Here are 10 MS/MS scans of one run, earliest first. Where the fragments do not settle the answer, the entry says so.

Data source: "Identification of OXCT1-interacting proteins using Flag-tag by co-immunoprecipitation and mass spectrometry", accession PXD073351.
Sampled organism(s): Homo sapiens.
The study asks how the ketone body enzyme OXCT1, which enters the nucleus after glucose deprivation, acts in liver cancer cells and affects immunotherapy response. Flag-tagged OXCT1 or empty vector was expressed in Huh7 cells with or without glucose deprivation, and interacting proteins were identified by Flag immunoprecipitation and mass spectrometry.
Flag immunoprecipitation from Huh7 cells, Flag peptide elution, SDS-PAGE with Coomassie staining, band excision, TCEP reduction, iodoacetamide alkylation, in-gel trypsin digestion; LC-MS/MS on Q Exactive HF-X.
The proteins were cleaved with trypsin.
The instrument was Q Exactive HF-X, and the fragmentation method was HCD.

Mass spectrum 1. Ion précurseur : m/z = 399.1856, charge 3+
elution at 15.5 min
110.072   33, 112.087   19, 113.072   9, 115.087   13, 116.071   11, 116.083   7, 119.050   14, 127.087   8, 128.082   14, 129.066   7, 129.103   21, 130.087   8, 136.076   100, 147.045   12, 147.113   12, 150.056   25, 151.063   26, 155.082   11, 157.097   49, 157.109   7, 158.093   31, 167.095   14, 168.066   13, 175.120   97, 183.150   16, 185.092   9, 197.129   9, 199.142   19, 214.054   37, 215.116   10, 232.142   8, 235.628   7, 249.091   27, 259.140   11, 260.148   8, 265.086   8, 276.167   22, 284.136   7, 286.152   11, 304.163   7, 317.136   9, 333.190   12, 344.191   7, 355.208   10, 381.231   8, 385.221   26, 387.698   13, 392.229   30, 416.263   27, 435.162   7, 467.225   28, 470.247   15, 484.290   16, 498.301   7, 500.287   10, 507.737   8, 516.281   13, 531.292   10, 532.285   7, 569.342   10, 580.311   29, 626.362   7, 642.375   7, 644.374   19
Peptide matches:
- YEEH[Carbamidomethyl]LYER	65%
- [Carbamidomethyl]-YEEHLYER	5%
- anything else	30%
Same sequence; the site is what is uncertain.
What each peak is, taking the likeliest candidate:
- Imm-H, 110.072
- Imm-R-NH3, 112.087
- Imm-Y, 136.076
- y1-H2O, 157.109
- y1-NH3, 158.093
- y1, 175.120
- y2-H2O, 286.152
- y2, 304.163
- y5++, 387.698
- y3, 467.225
- y7-H2O++, 507.737
- y4, 580.311

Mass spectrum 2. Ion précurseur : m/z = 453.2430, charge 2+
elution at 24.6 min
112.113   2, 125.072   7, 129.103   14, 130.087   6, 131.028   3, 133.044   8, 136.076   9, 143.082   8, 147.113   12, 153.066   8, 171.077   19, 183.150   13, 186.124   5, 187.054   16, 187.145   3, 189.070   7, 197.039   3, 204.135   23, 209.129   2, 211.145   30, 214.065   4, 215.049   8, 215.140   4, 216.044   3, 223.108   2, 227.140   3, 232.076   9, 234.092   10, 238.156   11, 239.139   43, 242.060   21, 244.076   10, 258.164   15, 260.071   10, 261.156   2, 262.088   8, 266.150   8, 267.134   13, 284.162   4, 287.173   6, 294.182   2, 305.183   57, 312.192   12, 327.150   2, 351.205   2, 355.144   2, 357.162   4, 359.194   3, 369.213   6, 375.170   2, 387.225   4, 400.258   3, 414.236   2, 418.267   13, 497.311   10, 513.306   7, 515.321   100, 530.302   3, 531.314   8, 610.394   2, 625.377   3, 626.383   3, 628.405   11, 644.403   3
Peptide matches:
- C[Carbamidomethyl]TLP[Oxidation]LTGK	65%
- anything else	35%
What each peak is:
- y1-H2O, 129.103
- y1-NH3, 130.087
- a1, 133.044
- y1, 147.113
- y2-H2O, 186.124
- y2, 204.135
- a2, 234.092
- b2-H2O, 244.076
- b2, 262.088
- y3-H2O, 287.173
- y3, 305.183
- b3-H2O, 357.162
- b3, 375.170
- y4-H2O, 400.258
- y4, 418.267
- y5-H2O, 513.306
- y5, 531.314
- y6-H2O, 626.383
- y6, 644.403

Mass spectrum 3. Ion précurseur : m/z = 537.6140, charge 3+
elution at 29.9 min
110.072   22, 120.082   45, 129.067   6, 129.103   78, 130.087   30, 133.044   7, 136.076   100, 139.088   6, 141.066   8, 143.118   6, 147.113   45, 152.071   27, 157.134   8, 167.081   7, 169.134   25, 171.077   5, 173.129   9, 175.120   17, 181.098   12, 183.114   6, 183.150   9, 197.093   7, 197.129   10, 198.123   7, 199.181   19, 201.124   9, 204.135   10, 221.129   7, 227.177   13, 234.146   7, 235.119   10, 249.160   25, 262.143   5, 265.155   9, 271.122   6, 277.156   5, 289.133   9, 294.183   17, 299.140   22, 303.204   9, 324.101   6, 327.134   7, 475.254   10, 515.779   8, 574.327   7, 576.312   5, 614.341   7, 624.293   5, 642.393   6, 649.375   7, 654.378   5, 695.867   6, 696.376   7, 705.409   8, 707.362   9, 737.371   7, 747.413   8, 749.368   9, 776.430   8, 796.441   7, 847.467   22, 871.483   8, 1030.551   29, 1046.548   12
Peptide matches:
- IYC[Carbamidomethyl]KPH[Oxidation]FNQLFK	55%
- IYC[Carbamidomethyl]KP[Oxidation]HFNQLFK	15%
- anything else	30%
Same sequence; the site is what is uncertain.
What each peak is, taking the likeliest candidate:
- Imm-H, 110.072
- Imm-F, 120.082
- y1-H2O, 129.103
- y1-NH3, 130.087
- Imm-C(cam), 133.044
- Imm-Y, 136.076
- y1, 147.113
- y3++, 204.135
- a2, 249.160
- b2, 277.156
- y2, 294.183
- y7++, 475.254
- y5, 649.375
- y11++, 749.368
- y6, 796.441
- y8, 1046.548

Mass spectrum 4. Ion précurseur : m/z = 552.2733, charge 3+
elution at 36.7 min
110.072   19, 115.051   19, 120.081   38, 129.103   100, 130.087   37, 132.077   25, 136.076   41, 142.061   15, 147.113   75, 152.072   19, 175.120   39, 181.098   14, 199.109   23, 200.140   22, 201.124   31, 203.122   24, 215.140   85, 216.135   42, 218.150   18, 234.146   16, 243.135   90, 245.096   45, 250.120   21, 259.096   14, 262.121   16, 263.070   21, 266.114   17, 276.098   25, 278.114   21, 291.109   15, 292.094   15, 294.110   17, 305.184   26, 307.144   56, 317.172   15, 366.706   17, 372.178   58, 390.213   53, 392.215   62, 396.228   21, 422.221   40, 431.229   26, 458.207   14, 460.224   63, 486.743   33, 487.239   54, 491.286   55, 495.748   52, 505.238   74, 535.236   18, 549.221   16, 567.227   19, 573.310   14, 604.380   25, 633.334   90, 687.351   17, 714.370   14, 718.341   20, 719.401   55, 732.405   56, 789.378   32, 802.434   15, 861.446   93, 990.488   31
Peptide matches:
- [Carbamidomethyl]-MVKGMGGAM[Oxidation]DLVSSAK	35%
- MVK[Carbamidomethyl]GMGGAM[Oxidation]DLVSSAK	30%
- MVKGM[Carbamidomethyl]GGAM[Oxidation]DLVSSAK	5%
- anything else	30%
Same sequence; the site is what is uncertain.
What each peak is, taking the likeliest candidate:
- y1-H2O, 129.103
- y1-NH3, 130.087
- y1, 147.113
- y2-H2O, 200.140
- y2-NH3, 201.124
- y2, 218.150
- y3, 305.184
- y4, 392.215
- y5, 491.286
- b7, 718.341
- y7, 719.401
- b8, 789.378
- y8-CH4SO, 802.434

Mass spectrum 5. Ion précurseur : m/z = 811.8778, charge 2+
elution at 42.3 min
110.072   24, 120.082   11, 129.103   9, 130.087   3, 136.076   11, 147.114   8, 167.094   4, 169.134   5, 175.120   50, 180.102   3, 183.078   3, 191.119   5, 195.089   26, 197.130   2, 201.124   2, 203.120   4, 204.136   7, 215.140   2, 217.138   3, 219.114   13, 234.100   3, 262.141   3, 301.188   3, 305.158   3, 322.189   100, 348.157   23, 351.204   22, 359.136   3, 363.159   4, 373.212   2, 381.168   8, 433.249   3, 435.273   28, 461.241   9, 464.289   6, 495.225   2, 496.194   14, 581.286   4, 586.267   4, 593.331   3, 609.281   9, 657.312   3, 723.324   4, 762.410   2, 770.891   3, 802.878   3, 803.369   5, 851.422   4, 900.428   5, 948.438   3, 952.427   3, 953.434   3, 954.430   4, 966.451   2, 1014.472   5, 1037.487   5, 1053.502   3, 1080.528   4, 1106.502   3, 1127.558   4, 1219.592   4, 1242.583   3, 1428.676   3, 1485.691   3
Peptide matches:
- HGWDINKDAC[Trioxidation]LFR	90%
Matched intensity: 64%
What each peak is:
- Imm-H, 110.072
- Imm-F, 120.082
- a2, 167.094
- y1, 175.120
- b2, 195.089
- y2, 322.189
- internal-GWD, 359.136
- b3-H2O, 363.159
- b3, 381.168
- y3, 435.273
- b4, 496.194
- a5, 581.286
- y4, 586.267
- b5, 609.281
- y5, 657.312
- b6, 723.324
- precursor-H2O++, 802.878
- precursor-NH3++, 803.369
- b7, 851.422
- y7, 900.428
- b8-H2O, 948.438
- b8, 966.451
- y8, 1014.472
- b9, 1037.487
- y9, 1127.558
- y10, 1242.583
- y11, 1428.676
- y12, 1485.691

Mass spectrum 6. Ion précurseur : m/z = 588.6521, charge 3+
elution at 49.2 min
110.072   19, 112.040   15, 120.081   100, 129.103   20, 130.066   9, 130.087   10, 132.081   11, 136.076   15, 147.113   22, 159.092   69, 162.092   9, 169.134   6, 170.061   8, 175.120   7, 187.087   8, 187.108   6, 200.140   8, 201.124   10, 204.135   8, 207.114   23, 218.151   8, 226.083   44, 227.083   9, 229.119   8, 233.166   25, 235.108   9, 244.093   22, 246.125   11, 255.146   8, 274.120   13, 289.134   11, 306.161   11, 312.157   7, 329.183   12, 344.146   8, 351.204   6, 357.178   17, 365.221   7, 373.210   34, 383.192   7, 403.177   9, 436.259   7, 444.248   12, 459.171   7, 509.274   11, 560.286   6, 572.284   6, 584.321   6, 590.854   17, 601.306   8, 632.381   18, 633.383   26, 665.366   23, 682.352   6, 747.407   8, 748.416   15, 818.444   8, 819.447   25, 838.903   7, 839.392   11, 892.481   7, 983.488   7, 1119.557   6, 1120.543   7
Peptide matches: no reliable match

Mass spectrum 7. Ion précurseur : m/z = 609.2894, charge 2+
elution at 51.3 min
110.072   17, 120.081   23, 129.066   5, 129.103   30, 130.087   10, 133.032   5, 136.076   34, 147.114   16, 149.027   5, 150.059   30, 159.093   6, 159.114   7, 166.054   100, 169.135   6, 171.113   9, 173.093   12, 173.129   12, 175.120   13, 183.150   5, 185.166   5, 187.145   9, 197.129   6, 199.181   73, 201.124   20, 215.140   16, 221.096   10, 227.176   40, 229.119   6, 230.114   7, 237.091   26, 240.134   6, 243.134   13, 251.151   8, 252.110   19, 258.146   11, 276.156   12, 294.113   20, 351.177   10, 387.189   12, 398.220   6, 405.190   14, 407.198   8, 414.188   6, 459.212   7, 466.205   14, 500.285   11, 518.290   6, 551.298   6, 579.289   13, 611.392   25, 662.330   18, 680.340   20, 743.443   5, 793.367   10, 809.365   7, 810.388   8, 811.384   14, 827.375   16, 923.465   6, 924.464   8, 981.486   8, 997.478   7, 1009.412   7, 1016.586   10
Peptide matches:
- GGHVDLTMLGAM[Oxidation]	99%
Matched intensity: 35%
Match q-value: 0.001
Termini: one end was not made by the enzyme
What each peak is:
- Imm-H, 110.072
- y1, 166.054
- y2-CH4SO, 173.093
- y3-CH4SO, 230.114
- y2, 237.091
- b3, 252.110
- y3, 294.113
- b4, 351.177
- y4, 407.198
- b5, 466.205
- a6, 551.298
- b6, 579.289
- b7-H2O, 662.330
- b7, 680.340
- b8-H2O, 793.367
- b8, 811.384
- b9, 924.464
- b10, 981.486

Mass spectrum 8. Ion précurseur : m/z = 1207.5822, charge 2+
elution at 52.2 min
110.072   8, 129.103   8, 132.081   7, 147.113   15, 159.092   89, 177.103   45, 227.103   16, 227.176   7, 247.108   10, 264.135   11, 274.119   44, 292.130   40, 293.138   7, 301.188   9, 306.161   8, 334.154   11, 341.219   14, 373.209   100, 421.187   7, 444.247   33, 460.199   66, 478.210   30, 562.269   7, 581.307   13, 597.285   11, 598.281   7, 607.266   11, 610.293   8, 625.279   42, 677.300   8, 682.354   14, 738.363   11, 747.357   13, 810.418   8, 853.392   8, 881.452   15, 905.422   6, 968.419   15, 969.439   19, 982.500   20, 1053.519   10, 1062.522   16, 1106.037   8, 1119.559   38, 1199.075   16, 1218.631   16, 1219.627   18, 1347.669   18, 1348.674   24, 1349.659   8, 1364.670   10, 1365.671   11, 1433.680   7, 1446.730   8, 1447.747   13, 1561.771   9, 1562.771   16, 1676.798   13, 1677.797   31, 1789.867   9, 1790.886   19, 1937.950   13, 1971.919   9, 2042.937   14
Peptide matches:
- [Carbamidomethyl]-FSWFIDDVEVHTAQTHAPEK	75%
- anything else	25%
What each peak is:
- Imm-H, 110.072
- y1-H2O, 129.103
- y1, 147.113
- Imm-W, 159.092
- a1, 177.103
- internal-PE, 227.103
- a2, 264.135
- b2-H2O, 274.119
- b2, 292.130
- internal-WF-CO, 306.161
- internal-WF, 334.154
- y3, 373.209
- internal-SWF, 421.187
- y4, 444.247
- b3-H2O, 460.199
- b3, 478.210
- internal-WFID, 562.269
- y5, 581.307
- a4, 597.285
- b4-H2O, 607.266
- b4, 625.279
- y6, 682.354
- b5, 738.363
- y7, 810.418
- b6, 853.392
- y8, 881.452
- b7, 968.419
- y9, 982.500
- y10, 1119.559
- precursor-NH3++, 1199.075
- y11, 1218.631
- y11 M+1, 1219.627
- y12, 1347.669
- y12 M+1, 1348.674
- y13, 1446.730
- y14, 1561.771
- y14 M+1, 1562.771
- y15, 1676.798
- y16, 1789.867

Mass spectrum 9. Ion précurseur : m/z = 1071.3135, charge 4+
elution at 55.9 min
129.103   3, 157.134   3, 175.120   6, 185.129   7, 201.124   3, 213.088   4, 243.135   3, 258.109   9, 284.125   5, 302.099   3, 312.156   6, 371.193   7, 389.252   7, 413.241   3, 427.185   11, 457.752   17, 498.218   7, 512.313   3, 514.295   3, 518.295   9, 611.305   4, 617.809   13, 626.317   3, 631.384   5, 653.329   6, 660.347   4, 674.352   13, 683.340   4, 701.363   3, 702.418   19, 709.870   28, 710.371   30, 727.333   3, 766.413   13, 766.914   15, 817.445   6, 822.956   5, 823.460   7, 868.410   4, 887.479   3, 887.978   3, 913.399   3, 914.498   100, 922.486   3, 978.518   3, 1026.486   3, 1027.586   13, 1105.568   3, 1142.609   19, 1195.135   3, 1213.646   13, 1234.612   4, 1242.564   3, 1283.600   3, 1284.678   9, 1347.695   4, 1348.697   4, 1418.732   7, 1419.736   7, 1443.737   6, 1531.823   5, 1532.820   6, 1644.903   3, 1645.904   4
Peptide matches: unknown

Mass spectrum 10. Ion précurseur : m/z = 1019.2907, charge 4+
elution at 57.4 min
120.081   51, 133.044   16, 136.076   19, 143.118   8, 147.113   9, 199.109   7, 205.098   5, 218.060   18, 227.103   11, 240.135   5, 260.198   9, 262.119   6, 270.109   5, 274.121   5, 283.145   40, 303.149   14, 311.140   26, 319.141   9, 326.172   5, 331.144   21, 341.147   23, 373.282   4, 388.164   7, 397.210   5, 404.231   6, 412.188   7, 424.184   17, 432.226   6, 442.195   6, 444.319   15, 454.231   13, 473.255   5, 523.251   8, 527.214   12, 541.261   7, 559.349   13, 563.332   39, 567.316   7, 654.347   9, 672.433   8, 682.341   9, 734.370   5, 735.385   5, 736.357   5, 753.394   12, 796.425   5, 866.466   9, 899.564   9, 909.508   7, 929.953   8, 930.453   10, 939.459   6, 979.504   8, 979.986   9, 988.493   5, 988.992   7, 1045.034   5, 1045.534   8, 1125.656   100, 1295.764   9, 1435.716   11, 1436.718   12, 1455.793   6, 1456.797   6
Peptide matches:
- FYTDPVEAVK[Carbamidomethyl]DIPDGATVLVGGFGLC[Carbamidomethyl]GIPENLIDALLK	25%
- FYTDPVE[Carbamidomethyl]AVKDIPDGATVLVGGFGLC[Carbamidomethyl]GIPENLIDALLK	10%
- anything else	65%
Same sequence; the site is what is uncertain.
What each peak is, taking the likeliest candidate:
- Imm-F, 120.081
- Imm-C(cam), 133.044
- Imm-Y, 136.076
- y1, 147.113
- internal-PE-CO, 199.109
- internal-GF, 205.098
- internal-C[Carbamidomethyl]G, 218.060
- internal-PE, 227.103
- y2, 260.198
- internal-GGF, 262.119
- internal-PDG, 270.109
- internal-LC[Carbamidomethyl], 274.121
- a2, 283.145
- b2, 311.140
- internal-GGFG, 319.141
- internal-PVE, 326.172
- internal-GLC[Carbamidomethyl], 331.144
- internal-PEN, 341.147
- y3, 373.282
- internal-GLC[Carbamidomethyl]G, 388.164
- internal-PVEA, 397.210
- b3, 412.188
- internal-PDGAT, 442.195
- y4, 444.319
- internal-IPEN, 454.231
- b4, 527.214
- internal-PDGATV, 541.261
- y5, 559.349
- y10++, 563.332
- internal-PENLI, 567.316
- y6, 672.433
- internal-PENLID, 682.341
- y8, 899.564
- b17-H2O++, 929.953
- b17-H2O++ M+1, 930.453
- b18-NH3++, 979.986
- b18++, 988.493
- b18++ M+1, 988.992
- b19++, 1045.034
- b19++ M+1, 1045.534
- y10, 1125.656
- y12, 1295.764
- b12, 1435.716
- b12 M+1, 1436.718
- y13, 1455.793
- y13 M+1, 1456.797